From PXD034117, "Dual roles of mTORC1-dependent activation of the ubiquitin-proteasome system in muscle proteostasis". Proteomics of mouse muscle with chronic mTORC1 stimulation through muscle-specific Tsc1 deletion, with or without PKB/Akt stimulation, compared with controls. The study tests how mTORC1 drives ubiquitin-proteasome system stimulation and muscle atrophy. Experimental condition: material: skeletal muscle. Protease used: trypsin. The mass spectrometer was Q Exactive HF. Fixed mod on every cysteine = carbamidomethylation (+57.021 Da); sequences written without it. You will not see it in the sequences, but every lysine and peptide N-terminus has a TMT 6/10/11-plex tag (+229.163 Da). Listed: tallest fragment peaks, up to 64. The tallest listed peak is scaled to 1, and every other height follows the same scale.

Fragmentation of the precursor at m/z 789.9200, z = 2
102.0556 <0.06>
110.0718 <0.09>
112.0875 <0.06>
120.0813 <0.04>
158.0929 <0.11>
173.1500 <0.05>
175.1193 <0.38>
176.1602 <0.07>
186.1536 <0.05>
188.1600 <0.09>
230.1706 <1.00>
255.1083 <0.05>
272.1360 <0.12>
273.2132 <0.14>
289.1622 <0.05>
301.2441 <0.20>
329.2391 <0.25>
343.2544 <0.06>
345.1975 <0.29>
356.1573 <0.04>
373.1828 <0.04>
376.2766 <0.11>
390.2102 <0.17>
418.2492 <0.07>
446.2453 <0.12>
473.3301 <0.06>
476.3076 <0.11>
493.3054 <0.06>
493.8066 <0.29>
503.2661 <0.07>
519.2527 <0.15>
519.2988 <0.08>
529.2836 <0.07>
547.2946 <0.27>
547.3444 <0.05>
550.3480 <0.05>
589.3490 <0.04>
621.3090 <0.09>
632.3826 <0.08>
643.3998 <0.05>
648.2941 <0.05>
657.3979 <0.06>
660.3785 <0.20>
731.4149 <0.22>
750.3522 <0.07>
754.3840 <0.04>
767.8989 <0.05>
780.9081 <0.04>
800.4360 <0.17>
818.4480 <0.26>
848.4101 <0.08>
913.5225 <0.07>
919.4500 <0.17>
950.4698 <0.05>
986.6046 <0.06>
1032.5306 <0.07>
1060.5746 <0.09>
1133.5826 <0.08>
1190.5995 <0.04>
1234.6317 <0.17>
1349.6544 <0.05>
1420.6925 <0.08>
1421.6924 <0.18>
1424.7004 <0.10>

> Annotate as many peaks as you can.
102.0556 (imm(E)), 112.0875 (imm(R-NH3)), 158.0929 (y1-NH3), 175.1193 (y1), 230.1706 (whole tag), 272.1360 (y2-NH3), 289.1622 (y2), 345.1975 (b1), 373.1828 (y3-NH3), 390.2102 (y3), 418.2492 (a2), 446.2453 (b2), 519.2527 (y4), 519.2988 (a3), 529.2836 (b3-H2O), 547.2946 (b3), 632.3826 (a4), 648.2941 (y5), 660.3785 (b4), 731.4149 (b5), 780.9081 (precursor-H2O++), 800.4360 (b6-H2O), 818.4480 (b6), 848.4101 (y7), 913.5225 (b7-H2O), 919.4500 (y8), 1032.5306 (y9), 1060.5746 (b8), 1133.5826 (y10), 1234.6317 (y11)

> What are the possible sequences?
DTTIASLEETNR
Conf.: 90%

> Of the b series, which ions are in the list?
b1, b2, b3, b4, b5, b6 and b8.

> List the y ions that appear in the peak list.
y1, y2, y3, y4, y5, y7, y8, y9, y10 and y11.

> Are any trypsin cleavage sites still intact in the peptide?
It has none.